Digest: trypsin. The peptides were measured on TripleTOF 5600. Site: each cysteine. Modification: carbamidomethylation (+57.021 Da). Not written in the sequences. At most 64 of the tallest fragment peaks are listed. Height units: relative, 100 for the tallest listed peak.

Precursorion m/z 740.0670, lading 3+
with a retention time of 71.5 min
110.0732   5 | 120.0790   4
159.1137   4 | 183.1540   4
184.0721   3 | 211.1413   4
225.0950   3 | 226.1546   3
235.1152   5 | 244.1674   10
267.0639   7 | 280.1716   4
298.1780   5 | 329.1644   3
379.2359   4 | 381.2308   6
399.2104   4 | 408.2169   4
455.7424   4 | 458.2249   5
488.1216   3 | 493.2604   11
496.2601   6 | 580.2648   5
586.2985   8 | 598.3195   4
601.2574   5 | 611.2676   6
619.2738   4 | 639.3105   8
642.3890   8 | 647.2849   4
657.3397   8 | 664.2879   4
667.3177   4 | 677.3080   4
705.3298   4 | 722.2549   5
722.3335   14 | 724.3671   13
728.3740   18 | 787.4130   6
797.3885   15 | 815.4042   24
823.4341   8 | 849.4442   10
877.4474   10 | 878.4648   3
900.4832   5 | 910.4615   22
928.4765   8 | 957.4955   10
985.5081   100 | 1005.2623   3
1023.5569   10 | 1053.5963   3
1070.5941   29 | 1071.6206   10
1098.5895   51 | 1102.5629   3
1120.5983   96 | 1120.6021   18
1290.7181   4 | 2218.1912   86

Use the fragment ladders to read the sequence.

The uncharged mass of the precursor at m/z 740.0670 (3+) is 2217.179 Da.

y-ion ladder, read starting at the C-terminus, from H2O plus a proton (19.018):
y2 244.1674: +225.1496 = a gap that could be K + P
y3 381.2308: +137.0634 = H
y4 496.2601: +115.0293 = D
y5 611.2676: +115.0075 = D
y6 724.3671: +113.0995 = L/I
y7 823.4341: +99.0670 = V
y8 910.4615: +87.0274 = S
y9 1023.5569: +113.0954 = L/I
y10 1120.5983: +97.0414 = P
y12 1290.7181: +170.1198 = a gap that could be A + V, or G + L/I
The whole peptide (MH+) lies 927.47 above the last y ion, matching a gap that this step does not resolve

b ladder (N-terminus first), start = proton (1.007):
b? 586.2985: +585.2912 = a gap that this step does not resolve
b? 657.3397: +71.0412 = A
b? 728.3740: +71.0343 = A
b? 815.4042: +87.0302 = S
b? 928.4765: +113.0723 = L/I
b? 985.5081: +57.0316 = G
b? 1098.5895: +113.0814 = L/I

The steps fix [gap 585.2912]AASLGLPLSVLDDH[gap 225.1496], where a mass stands for residues that they leave open. Each L may be isoleucine.

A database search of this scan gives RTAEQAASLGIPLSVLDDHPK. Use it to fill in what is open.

- RTAEQ: calculated 585.287, observed 585.2912
- PK: calculated 225.148, observed 225.1496
Calculated mass 2217.175 Da; observed 2217.179 Da.

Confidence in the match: confident
Annotated peaks: 985.5081 = b10 | 1120.5983 = y10 | 2218.1912 = p | 1098.5895 = b11 | 815.4042 = b8 | 910.4615 = y8 | 728.3740 = b7 | 797.3885 = b8-H2O | 724.3671 = y6 | 493.2604 = b10^2 | 244.1674 = y2 | 1023.5569 = y9 | 639.3105 = b6-H2O | 657.3397 = b6 | 823.4341 = y7 | 586.2985 = b5 | 928.4765 = b9 | 611.2676 = y5 | 496.2601 = y4 | 381.2308 = y3 | 787.4130 = a8 | 110.0732 = Imm-H | 298.1780 = PLS internal | 598.3195 = b12^2 | 455.7424 = y8^2 | 1290.7181 = y12 | 329.1644 = b6^2 | 226.1546 = y2-H2O